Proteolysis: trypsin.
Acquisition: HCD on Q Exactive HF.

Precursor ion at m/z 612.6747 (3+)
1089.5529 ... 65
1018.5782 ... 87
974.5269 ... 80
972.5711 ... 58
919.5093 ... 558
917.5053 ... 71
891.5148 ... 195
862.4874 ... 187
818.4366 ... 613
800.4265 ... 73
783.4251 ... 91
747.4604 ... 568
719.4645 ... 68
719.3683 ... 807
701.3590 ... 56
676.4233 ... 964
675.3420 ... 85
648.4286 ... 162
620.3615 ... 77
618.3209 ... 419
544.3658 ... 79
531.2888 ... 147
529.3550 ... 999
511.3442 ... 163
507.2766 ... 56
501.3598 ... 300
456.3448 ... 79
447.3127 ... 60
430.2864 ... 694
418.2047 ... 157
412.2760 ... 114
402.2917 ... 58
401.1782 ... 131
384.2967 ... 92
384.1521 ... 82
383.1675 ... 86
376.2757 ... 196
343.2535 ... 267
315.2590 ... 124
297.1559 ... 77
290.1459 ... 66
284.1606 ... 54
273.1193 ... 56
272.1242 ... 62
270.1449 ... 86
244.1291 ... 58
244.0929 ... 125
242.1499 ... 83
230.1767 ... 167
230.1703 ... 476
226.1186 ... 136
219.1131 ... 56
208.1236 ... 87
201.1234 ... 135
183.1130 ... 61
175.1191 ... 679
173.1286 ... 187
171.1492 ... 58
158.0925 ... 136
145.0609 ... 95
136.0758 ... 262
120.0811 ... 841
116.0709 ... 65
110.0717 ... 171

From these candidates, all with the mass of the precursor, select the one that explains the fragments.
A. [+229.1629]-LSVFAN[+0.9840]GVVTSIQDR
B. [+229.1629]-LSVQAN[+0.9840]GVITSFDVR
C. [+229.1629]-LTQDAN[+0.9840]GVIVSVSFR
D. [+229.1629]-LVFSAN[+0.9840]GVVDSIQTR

A

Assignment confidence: 0.99
Annotated peaks: 175.1191: y1 +R, 290.1459: y2 +D, 418.2047: y3 +Q, 531.2888: y4 +I, 618.3209: y5 +S, 719.3683: y6 +T, 818.4366: y7 +V, 917.5053: y8 +V, 974.5269: y9 +G, 1089.5529: y10 +N[+0.9840], 343.2535: b1 +[+229.1629]-L, 430.2864: b2 +S, 529.3550: b3 +V, 676.4233: b4 +F, 747.4604: b5 +A, 862.4874: b6 +N[+0.9840], 919.5093: b7 +G, 1018.5782: b8 +V, 158.0925: y1-NH3, 273.1193: y2-NH3, 401.1782: y3-NH3, 701.3590: y6-H2O, 800.4265: y7-H2O, 412.2760: b2-H2O, 511.3442: b3-H2O, 315.2590: a1, 402.2917: a2, 501.3598: a3, 648.4286: a4, 719.4645: a5, 891.5148: a7, 173.1286: internal-VT-CO, 183.1130: internal-VT-H2O, 201.1234: internal-VT, 219.1131: internal-FA, 242.1499: internal-IQ, 244.0929: internal-QD, 272.1242: internal-N[+0.9840]GV, 120.0811: immonium F, 230.1703: intact tag